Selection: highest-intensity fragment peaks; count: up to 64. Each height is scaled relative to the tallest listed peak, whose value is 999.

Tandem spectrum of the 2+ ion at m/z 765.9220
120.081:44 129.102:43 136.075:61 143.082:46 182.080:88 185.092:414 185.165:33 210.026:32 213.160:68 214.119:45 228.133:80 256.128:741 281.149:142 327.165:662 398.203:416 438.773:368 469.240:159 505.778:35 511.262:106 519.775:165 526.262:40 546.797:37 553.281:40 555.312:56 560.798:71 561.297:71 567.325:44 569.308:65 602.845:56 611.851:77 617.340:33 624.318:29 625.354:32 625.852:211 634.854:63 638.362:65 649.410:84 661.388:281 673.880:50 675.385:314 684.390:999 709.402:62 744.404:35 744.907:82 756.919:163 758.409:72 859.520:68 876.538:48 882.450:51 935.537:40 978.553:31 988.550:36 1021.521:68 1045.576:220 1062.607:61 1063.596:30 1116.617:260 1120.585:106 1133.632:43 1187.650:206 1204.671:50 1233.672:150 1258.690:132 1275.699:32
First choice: (+42.01)-AAAAAAGEARRVLVY
Estimated probability: 0.99
Modifications: acetylation on the N-terminus | Bonds covered: 13 of 14 | From protein: Dihydropteridine reductase (QDPR, P09417) | Residues: 2-16 | Protein's organism: Homo sapiens | Neutral mass: 1529.829 Da
Marked peaks: 182.080 y1, 281.149 y2, 649.410 y5, 876.538 y7, 438.773 y7 2+, 1062.607 y9, 1133.632 y10, 567.325 y10 2+, 1204.671 y11, 602.845 y11 2+, 638.362 y12 2+, 673.880 y13 2+, 709.402 y14 2+, 185.092 b2, 256.128 b3, 327.165 b4, 398.203 b5, 469.240 b6, 526.262 b7, 882.450 b10, 519.775 b11 2+, 569.308 b12 2+, 625.852 b13 2+, 675.385 b14 2+, 859.520 y7-NH3, 988.550 y8-NH3, 1045.576 y9-NH3, 1116.617 y10-NH3, 1187.650 y11-NH3, 1258.690 y12-NH3, 1021.521 b11-NH3, 511.262 b11-NH3 2+, 1120.585 b12-NH3, 560.798 b12-NH3 2+, 1233.672 b13-NH3, 617.340 b13-NH3 2+, 228.133 a3, 756.919 prec-H2O 2+, 143.082 internal AA, 185.165 internal VL-CO, 213.160 internal VL, 214.119 internal AAA, 136.075 immonium Y, 561.297 b12-NH3 2+ M+1

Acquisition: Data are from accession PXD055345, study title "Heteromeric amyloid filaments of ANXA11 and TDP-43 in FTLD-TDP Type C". Sample: Homo sapiens. Sample conditions: material: prefrontal cortex, sarkosyl-insoluble filament extract; clinical group: FTLD-TDP type C; extract: sarkosyl-insoluble, chymotrypsin digest; fraction: 1. Peptides were produced with chymotrypsin as the protease. The spectra come from Q Exactive Plus, and fragmentation was by HCD.